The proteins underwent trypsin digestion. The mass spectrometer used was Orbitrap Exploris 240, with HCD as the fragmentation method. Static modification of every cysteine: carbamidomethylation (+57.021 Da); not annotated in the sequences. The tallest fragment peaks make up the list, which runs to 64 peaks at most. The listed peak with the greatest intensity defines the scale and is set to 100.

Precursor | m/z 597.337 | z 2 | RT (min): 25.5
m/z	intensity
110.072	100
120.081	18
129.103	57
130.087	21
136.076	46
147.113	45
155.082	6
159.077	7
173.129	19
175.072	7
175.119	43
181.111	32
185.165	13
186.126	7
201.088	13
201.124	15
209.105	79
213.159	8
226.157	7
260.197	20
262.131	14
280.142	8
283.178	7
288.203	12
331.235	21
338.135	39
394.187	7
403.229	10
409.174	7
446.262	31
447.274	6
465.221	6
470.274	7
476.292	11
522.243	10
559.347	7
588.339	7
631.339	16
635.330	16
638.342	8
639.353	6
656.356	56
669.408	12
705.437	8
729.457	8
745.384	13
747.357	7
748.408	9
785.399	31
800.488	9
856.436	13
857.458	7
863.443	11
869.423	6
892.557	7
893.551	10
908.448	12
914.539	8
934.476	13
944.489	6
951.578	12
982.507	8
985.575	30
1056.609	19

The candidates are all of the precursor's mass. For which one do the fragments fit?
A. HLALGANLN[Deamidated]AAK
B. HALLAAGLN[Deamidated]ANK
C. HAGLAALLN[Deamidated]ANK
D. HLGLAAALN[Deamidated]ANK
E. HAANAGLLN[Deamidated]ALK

Selected: E, HAANAGLLN[Deamidated]ALK.

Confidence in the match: 99%
Ion assignments: 110.072: immonium H, 209.105: b2, 129.103: y1-18, 147.113: y1, 181.111: a2, 446.262: y4, 985.575: y10, 130.087: y1-17, 331.235: y3, 260.197: y2, 1056.609: y11, 635.330: b7, 262.131: b3-18, 934.476: b10, 863.443: b9, 522.243: b6, 800.488: y8, 748.408: b8, 729.457: y7, 280.142: b3, 914.539: y9, 559.347: y5, 588.339: precursor-18^2+, 394.187: b4, 465.221: b5